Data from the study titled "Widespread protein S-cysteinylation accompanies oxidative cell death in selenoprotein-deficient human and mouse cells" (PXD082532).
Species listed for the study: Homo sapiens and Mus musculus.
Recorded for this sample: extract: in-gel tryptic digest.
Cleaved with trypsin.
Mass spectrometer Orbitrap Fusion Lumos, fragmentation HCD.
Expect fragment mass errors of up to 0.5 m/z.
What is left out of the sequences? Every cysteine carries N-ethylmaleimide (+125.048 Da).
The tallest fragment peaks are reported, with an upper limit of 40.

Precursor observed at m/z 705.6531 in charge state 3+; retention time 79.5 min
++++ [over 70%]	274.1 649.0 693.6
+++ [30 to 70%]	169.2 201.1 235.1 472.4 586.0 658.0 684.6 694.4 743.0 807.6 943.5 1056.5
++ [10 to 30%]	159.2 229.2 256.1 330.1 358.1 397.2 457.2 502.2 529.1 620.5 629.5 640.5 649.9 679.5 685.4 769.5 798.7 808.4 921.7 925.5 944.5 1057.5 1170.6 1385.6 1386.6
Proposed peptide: HPHDIIDDINSGAVECPAS
ID confidence: secure, 99%
Alternative assignments: none found
Mods: only the fixed ones | Formula: C89H135N25O33S | Calculated monoisotopic mass: 2113.9375 Da | Error: -0.0 ppm | Backbone bonds with an ion: 10 of 18 | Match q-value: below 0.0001
Labelled peaks: 693.6: b13++, 649.0: b12-H2O++, 274.1: y3, 472.4: b8++, 943.5: b8, 658.0: b12++, 807.6: b15++, 235.1: b2, 743.0: b14++, 586.0: b10++, 1056.5: b9, 256.1: y3-H2O, 529.1: b9++, 925.5: b8-H2O, 944.5: b8 isotope, 620.5: b11-H2O++, 1057.5: b9 isotope, 629.5: b11++, 502.2: y4, 921.7: b16++, 1170.6: b10, 1386.6: b13 isotope, 1385.6: b13, 159.2: y2-H2O, 798.7: b15-H2O++